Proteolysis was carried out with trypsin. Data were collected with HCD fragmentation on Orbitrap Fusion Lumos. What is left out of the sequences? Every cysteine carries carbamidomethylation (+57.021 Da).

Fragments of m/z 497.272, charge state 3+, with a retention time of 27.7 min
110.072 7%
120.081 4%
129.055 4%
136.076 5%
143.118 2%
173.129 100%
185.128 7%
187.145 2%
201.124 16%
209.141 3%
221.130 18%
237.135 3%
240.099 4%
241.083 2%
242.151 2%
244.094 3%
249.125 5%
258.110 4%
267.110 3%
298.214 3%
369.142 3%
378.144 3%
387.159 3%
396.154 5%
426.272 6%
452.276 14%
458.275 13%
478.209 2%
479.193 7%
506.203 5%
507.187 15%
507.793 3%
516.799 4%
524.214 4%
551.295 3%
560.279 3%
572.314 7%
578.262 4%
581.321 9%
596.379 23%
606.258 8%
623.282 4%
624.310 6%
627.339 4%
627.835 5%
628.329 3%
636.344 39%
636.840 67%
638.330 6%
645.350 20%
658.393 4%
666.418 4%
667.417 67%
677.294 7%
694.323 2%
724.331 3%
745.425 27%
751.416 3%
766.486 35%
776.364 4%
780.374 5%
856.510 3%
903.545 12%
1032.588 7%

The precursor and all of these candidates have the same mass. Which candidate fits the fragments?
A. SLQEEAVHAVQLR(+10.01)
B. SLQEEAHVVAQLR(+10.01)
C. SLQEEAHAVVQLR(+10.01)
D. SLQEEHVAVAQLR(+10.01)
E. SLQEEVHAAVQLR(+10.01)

D fits best.

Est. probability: 99%
Fragment assignments:
185.128 → y1+
298.214 → y2+
426.272 → y3+
596.379 → y5+
667.417 → y6+
766.486 → y7+
903.545 → y8+
452.276 → y8++
1032.588 → y9+
516.799 → y9++
581.321 → y10++
645.350 → y11++
201.124 → b2+
724.331 → b6+
507.793 → y9-H2O++
572.314 → y10-H2O++
636.344 → y11-H2O++
636.840 → y11-NH3++
173.129 → a2+
209.141 → int HV-CO
237.135 → int HV
240.099 → int QE-H2O
242.151 → int LQ
258.110 → int QE
267.110 → int EH
378.144 → int EEH-H2O
396.154 → int EEH
524.214 → int QEEH
110.072 → immonium H